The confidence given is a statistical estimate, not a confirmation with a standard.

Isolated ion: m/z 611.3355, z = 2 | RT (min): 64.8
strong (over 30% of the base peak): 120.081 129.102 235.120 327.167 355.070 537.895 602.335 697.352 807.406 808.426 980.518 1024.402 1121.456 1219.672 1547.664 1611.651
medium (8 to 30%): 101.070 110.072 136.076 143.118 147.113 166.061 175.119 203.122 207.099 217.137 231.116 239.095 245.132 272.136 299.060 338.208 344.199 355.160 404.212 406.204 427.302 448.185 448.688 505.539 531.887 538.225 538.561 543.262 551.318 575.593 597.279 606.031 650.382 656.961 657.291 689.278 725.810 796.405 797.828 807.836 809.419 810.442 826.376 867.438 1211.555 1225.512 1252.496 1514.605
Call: QLLAVC[Carbamidomethyl]NLYK [0.90]
Theoretical neutral mass: 1220.6587 Da
Mass error: -1.9 ppm
Intensity explained: 16%
Bonds covered: 4 of 9
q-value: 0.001
Protein's organism: Drosophila melanogaster
Observed mass: 1220.656 Da
Order not shown by the fragments: Q1-L2, V5-Y9
Ions assigned:
147.113  y1+
796.405  y6+
867.438  y7+
980.518  y8+
129.102  y1-H2O+
338.208  b3-NH3+
101.070  a1+
602.335  p-H2O++
136.076  imm Y
Another precursor seems to contribute: QSGVVMLLPHSM[Oxidation]EGMGPEHSSGR [z=4] - y1+ 175.119, y4+ 406.204, y5+ 543.262, y8+ 826.376, y14+ 1514.605

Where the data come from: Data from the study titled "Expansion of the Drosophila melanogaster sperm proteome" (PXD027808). The material is from Drosophila melanogaster. Sample conditions: strain: w1118; material: sperm from seminal vesicles; time: 7 days old; medium: cornmeal medium. Protein digestion was performed with trypsin. Instrument used: Q Exactive.